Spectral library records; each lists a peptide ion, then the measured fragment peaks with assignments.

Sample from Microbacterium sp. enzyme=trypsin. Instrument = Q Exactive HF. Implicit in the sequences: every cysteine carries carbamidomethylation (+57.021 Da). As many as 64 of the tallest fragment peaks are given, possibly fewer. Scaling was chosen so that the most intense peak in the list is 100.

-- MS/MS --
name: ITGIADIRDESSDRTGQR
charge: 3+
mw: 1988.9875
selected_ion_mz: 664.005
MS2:
1. 1374.644,16
2. 1373.658,34 <b(13)>
3. 1159.531,7
4. 1117.700,5
5. 1084.570,41 <b(10)>
6. 955.524,58 <b(9)>
7. 938.973,5 <y(17)²⁺>
8. 930.443,21 <y(17)-NH3²⁺>
9. 921.929,5
10. 917.974,7
11. 879.926,20 <y(16)-NH3²⁺>
12. 803.366,7
13. 794.874,20 <y(14)-NH3²⁺>
14. 710.355,7 <y(12)²⁺>
15. 701.838,9 <y(12)-NH3²⁺>
16. 680.323,5
17. 617.350,15 <y(5)>
18. 600.329,6 <y(5)-NH3>
19. 571.305,5 <b(6)>
20. 518.247,33 <y(9)²⁺>
21. 461.248,24 <y(4)>
22. 453.724,24 <y(8)²⁺>
23. 385.248,5 <b(4)>
24. 360.202,7 <y(3)>
25. 357.252,23 <a(4)>
26. 309.178,43 <y(5)²⁺>
27. 272.161,23 <b(3)>
28. 254.149,48 <b(3)-H2O>
29. 215.140,45 <b(2)>
30. 197.129,8 <b(2)-H2O>
31. 187.144,100 <a(2)>
32. 175.119,76 <y(1)>
33. 171.113,9 <int GI>
34. 158.093,5 <y(1)-NH3>
35. 152.107,9
36. 143.118,9 <int GI-CO>
37. 142.123,38
38. 141.103,4
Chance of being right: 0.99

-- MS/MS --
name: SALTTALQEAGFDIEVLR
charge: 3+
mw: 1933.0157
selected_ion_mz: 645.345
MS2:
1. 1276.642,8 <y(11)>
2. 1259.628,7 <y(11)-NH3>
3. 1148.592,34 <y(10)>
4. 1131.585,4
5. 1037.523,4
6. 1019.554,40 <y(9)>
7. 948.516,100 <y(8)>
8. 915.478,4 <b(9)>
9. 891.491,29 <y(7)>
10. 744.425,77 <y(6)>
11. 658.376,7 <b(7)>
12. 640.369,14 <b(7)-H2O>
13. 629.398,62 <y(5)>
14. 622.359,3
15. 545.291,18 <b(6)>
16. 527.282,25 <b(6)-H2O>
17. 516.315,61 <y(4)>
18. 515.281,3
19. 509.272,23
20. 456.240,7 <b(5)-H2O>
21. 438.236,8
22. 396.189,7
23. 391.163,7 <int AGFD>
24. 387.272,30 <y(3)>
25. 387.221,8 <int ALTT>
26. 373.209,13 <b(4)>
27. 371.191,7 <int LQE>
28. 369.214,7
29. 369.138,4
30. 359.228,4
31. 355.198,8 <b(4)-H2O>
32. 343.199,4
33. 329.144,8 <int QEA>
34. 320.124,14 <int GFD>
35. 312.118,4
36. 288.202,19 <y(2)>
37. 286.176,7 <int ALT>
38. 274.139,9 <int TTA>
39. 272.160,20 <b(3)>
40. 271.176,4 <y(2)-NH3>
41. 268.165,6 <int ALT-H2O>
42. 263.101,14 <int FD>
43. 258.108,22 <int QE>
44. 256.129,14 <int TTA-H2O>
45. 242.150,21 <int LQ>
46. 241.081,17
47. 240.097,7 <int QE-H2O>
48. 230.113,9 <int QE-CO>
49. 227.138,12
50. 225.196,4
51. 215.139,16 <int LT>
52. 212.103,8
53. 205.096,9 <int GF>
54. 201.123,15
55. 197.128,4 <int LT-H2O>
56. 187.144,7 <int LT-CO>
57. 185.129,7 <int AL>
58. 185.092,17
59. 183.077,8
60. 177.102,30 <int GF-CO>
61. 175.119,49 <y(1)>
62. 173.092,15 <int TA>
63. 159.076,53 <b(2)>
64. 157.134,9 <int AL-CO>
Chance of being right: 0.99